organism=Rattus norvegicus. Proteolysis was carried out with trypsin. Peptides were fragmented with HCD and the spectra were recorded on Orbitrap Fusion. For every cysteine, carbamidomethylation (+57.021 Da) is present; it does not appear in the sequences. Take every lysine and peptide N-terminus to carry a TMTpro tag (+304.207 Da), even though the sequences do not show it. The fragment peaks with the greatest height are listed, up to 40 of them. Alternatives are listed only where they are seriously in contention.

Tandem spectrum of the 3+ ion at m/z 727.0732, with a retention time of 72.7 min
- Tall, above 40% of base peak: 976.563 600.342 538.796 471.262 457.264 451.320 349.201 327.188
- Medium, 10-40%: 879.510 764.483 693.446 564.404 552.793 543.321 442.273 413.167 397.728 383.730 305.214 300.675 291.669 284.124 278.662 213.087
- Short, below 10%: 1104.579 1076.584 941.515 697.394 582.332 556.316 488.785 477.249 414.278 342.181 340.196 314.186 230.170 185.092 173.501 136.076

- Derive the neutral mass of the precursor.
  A neutral mass of 2178.198 Da follows from (m/z − 1.00728) × 3.

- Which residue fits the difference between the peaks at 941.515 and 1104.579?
  They sit 163.064 apart, and that matches tyrosine (Y) (residue mass 163.063).

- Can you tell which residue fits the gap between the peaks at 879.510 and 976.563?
  Peak-to-peak difference 97.053; matches proline (P), residue mass 97.053.

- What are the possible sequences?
  HTGPPFYVPDAELK
Chance of being right: 0.99

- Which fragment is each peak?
  Imm-Y at 136.076 | internal PD-CO at 185.092 | internal PD at 213.087 | internal PDA at 284.124 | b3-H2O++ at 291.669 | b3++ at 300.675 | tag ion at 305.214 | b4-H2O++ at 340.196 | internal PPF at 342.181 | b4++ at 349.201 | b5++ at 397.728 | internal PDAE at 413.167 | a1 at 414.278 | b1 at 442.273 | y1 at 451.320 | b6++ at 471.262 | y6++ at 488.785 | b2 at 543.321 | b7++ at 552.793 | y2 at 564.404 | b3-H2O at 582.332 | b3 at 600.342 | y3 at 693.446 | b4 at 697.394 | y4 at 764.483 | y5 at 879.510 | b6 at 941.515 | y6 at 976.563 | a7 at 1076.584 | b7 at 1104.579

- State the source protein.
  Thiopurine S-methyltransferase (Tpmt, Q9Z0T0), residues 187 to 200 (other genes whose proteins hold it: 1).

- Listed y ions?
  y1, y2, y3, y4, y5 and y6.